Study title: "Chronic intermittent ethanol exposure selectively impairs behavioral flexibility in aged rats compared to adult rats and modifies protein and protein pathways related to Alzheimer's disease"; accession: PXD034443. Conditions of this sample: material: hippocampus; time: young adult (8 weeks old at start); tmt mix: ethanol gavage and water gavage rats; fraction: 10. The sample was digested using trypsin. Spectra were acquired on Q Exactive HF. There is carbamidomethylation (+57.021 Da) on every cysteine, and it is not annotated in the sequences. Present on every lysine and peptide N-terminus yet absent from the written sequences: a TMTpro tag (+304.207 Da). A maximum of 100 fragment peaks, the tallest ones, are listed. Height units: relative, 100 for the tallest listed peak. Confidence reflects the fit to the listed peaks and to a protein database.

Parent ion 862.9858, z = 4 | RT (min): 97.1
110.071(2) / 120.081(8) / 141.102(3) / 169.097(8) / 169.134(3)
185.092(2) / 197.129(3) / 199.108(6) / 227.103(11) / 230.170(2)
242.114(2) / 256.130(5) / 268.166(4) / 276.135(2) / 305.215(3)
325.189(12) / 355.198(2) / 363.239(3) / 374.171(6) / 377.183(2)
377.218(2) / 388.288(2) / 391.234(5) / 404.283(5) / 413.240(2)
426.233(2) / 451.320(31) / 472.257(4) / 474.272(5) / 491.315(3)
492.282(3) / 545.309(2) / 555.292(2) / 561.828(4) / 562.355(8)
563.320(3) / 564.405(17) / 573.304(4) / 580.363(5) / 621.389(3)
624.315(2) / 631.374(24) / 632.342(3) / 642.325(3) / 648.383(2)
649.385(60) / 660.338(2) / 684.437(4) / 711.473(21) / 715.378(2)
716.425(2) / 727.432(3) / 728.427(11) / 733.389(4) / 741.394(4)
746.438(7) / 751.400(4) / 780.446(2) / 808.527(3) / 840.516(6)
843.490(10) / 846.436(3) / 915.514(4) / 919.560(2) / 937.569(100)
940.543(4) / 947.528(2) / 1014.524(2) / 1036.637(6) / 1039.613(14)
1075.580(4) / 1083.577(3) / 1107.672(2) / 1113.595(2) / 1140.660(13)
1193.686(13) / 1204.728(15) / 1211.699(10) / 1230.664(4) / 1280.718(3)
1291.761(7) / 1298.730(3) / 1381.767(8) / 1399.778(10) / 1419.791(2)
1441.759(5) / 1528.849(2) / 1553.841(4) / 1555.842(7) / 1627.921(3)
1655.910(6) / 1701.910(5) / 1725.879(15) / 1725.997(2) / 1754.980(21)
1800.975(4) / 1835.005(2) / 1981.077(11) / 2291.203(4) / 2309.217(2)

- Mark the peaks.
  y1: 451.32
y2: 564.41
y3: 711.47
y4: 840.52
y5: 937.57
y6: 1036.64
y7: 1107.67
y8: 1204.73
y9: 1291.76
b1: 404.28
b2: 491.32
b3: 562.36
b4: 649.39
b5: 746.44
b6: 843.49
b7: 940.54
b8: 1039.61
b9: 1140.66
b10: 1211.70
b11: 1298.73
b12: 1399.78
y5-H2O: 919.56
b4-H2O: 631.37
b5-H2O: 728.43
b10-H2O: 1193.69
b11-H2O: 1280.72
b12-H2O: 1381.77
a4: 621.39
int. PA-CO: 141.10
int. PA: 169.10
int. PV-CO: 169.13
int. SP: 185.09
int. PV: 197.13
int. TP: 199.11
int. PE: 227.10
int. ASP: 256.13
int. PAV: 268.17
int. QF: 276.14
int. PVQ: 325.19
int. VSPA: 355.20
int. PEF: 374.17
int. QFT: 377.18
int. PPPV: 391.23
int. TPVQ: 426.23
int. PVQF: 472.26
int. PPPVT: 492.28
int. PPPVTA: 563.32
int. PVQFT: 573.30
int. PVQFTS: 660.34
Imm-F: 120.08
tag ion: 305.22

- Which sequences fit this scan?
  VSASPPPVTASTPVQFTSVSPAVPEFLK
Probability correct: 99%

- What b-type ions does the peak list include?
  b1, b2, b3, b4, b5, b6, b7, b8, b9, b10, b11 and b12.

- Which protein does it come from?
  Myocardin related transcription factor B (Mrtfb, A0A8I6GJE3), residues 251 to 278.